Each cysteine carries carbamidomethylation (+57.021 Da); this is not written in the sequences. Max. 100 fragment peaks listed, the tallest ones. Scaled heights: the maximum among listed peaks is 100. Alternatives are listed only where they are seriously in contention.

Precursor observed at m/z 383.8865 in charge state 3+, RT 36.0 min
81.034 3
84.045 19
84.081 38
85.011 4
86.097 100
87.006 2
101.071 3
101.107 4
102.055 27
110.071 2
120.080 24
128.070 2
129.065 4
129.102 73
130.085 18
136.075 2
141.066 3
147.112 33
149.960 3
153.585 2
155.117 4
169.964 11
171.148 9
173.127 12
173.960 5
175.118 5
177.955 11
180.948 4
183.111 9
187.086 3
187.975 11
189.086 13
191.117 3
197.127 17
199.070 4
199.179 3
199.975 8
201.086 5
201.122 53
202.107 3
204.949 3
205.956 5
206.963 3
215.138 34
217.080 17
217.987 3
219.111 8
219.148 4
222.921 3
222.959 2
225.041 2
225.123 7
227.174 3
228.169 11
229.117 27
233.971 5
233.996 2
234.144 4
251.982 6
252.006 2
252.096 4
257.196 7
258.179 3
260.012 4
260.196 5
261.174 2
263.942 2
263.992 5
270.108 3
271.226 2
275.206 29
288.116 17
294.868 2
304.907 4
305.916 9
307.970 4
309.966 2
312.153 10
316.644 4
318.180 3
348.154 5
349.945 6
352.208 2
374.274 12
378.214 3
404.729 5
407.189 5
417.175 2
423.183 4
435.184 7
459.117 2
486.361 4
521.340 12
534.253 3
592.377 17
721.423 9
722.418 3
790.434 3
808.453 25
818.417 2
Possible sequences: {"VELSEAFVKK": "99%"}
PTMs: none; Elemental formula: C53H88N12O16; Monoisotopic mass: 1148.6441 Da; Error: -5.6 ppm; Share of listed intensity explained: 60%; Bonds covered: 8 of 9; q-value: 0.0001; From protein: Nitrate ABC transporter, integral membrane subunit (Modular protein) (nrtB, A0A0K2G9T2); Order not shown by the fragments: V1-E2
What each peak is:
m/z 147.112: y1 +K
m/z 275.206: y2 +K
m/z 374.274: y3 +V
m/z 521.340: y4 +F
m/z 261.174: y4(2+)
m/z 592.377: y5 +A
m/z 721.423: y6 +E
m/z 808.453: y7 +S
m/z 404.729: y7(2+)
m/z 229.117: b2 +VE
m/z 129.102: y1-H2O
m/z 130.085: y1-NH3
m/z 257.196: y2-H2O
m/z 258.179: y2-NH3
m/z 352.208: y6-H2O(2+)
m/z 790.434: y7-H2O
m/z 201.122: a2
m/z 378.214: p-NH3(3+)
m/z 270.108: int SEA-H2O
m/z 288.116: int SEA
m/z 318.180: int AFV
m/z 348.154: int EAF
m/z 435.184: int SEAF
m/z 84.045: imm(E-H2O)
m/z 84.081: imm(K-NH3)
m/z 86.097: imm(L/I)
m/z 101.107: imm(K)
m/z 102.055: imm(E)
m/z 120.080: imm(F)

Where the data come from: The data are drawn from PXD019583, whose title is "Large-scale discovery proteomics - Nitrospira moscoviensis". Material from Nitrospira moscoviensis was analysed. Recorded for this sample: run type: fraction series; strain: M-1; genome: NZ_CP011801.1; material: cells; medium: NOB mineral salts medium with nitrite; setting: membrane bioreactor, steady state; extract: soluble protein fraction, high pH reversed-phase fractionated; fraction: high pH fraction 4. Proteins were proteolysed with trypsin. Spectrometer: Q Exactive.